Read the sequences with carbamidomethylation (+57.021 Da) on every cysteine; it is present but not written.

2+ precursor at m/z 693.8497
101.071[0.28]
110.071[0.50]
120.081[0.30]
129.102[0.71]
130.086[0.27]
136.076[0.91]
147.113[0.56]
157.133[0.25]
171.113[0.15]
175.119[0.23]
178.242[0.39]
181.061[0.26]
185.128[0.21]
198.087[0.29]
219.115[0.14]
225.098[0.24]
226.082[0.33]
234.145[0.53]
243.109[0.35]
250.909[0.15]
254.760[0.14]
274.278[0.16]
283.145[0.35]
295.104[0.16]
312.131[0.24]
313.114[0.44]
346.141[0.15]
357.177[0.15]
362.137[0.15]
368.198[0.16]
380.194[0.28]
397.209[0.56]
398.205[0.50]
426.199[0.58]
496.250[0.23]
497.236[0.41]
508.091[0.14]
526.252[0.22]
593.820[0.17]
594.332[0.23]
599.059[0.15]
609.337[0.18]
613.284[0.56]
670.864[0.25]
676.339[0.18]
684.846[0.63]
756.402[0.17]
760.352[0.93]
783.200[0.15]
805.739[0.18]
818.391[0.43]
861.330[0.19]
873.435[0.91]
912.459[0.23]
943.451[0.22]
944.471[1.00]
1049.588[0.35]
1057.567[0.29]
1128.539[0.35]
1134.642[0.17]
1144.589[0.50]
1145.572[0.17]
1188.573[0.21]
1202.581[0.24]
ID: QNSLALFSEYSK
Probability correct: 0.99
Formula: C62H95N15O21 | Precursor mass error: +1.6 ppm | Backbone bonds with an ion: 10 of 11 | Measured neutral mass: 1385.685 Da
Peak labels: y8 944.47 | y6 760.35 | imm(Y) 136.08 | y7 873.44 | y1-H2O 129.10 | prec-H2O++ 684.85 | b4-NH3 426.20 | y3 397.21 | y1 147.11 | y5 613.28 | y2 234.15 | y10 1144.59 | b3-NH3 313.11 | b5-NH3 497.24 | b2 243.11 | b2-NH3 226.08 | imm(F) 120.08 | y9 1057.57 | a1 101.07 | y1-NH3 130.09 | int LA-CO 157.13 | b2-H2O 225.10 | b3-H2O 312.13 | b5-H2O 496.25 | y4 526.25 | int LA 185.13 | b6-H2O 609.34 | b7-H2O 756.40

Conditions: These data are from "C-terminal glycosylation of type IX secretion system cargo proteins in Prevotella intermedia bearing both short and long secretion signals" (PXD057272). Species of origin: Prevotella intermedia ATCC 25611 = DSM 20706. Sample conditions: strain: ATCC 25611; medium: brain-heart infusion and tryptic soy broth with hemin, vitamin K and cysteine; time: 24 h growth. Proteins were proteolysed with trypsin. The experiment used Orbitrap Fusion Lumos as its mass spectrometer.